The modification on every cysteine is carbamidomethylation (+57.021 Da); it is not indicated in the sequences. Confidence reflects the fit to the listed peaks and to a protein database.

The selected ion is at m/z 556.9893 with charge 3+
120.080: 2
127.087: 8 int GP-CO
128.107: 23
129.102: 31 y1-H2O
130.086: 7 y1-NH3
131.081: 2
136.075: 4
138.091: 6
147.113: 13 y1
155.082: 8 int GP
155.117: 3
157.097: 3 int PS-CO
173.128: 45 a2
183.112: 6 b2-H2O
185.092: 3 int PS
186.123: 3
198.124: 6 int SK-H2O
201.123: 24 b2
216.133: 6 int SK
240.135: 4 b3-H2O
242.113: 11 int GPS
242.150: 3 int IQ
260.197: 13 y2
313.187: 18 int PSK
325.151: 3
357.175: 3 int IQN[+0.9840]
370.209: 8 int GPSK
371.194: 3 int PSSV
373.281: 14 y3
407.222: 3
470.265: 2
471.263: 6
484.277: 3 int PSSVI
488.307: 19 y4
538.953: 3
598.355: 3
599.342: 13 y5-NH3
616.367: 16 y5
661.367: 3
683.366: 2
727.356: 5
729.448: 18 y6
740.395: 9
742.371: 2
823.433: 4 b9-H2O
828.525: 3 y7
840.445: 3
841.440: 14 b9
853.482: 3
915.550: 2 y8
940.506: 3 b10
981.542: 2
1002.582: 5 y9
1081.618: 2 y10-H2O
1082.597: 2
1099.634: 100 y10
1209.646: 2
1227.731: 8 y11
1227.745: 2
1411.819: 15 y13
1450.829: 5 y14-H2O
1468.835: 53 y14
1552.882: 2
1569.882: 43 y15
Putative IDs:
1. VTGPSKPSSVIQN[+0.9840]IIK: very high, 99%
PTMs: deamidation on N13
Calculated mass: 1667.9458 Da
Intensity explained: 85%
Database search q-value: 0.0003
Protein match: SprC (sprC, A1E5U3)
Residues: 394-409

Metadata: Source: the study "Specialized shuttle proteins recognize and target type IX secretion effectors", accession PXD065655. The origin of the sample is Flavobacterium johnsoniae. Cells cross-linked with DSSO, lysed in DDM, anti-GFP agarose pull-down, short SDS-PAGE stacking, in-gel trypsin digest; nanoLC C18 50 cm, Q Exactive Plus, data-dependent top-10 HCD, label-free quantification. Sample details: strain: CJ1827 (streptomycin-resistant derivative of ATCC 17061); material: cell lysate; medium: Casitone Yeast Extract (CYE); extract: anti-GFP co-immunoprecipitation after DSSO cross-linking. Proteolytic enzyme: trypsin. Acquisition was done on Q Exactive Plus. Multiply charged fragments may be listed at their singly charged m/z, since the data were charge-deconvoluted.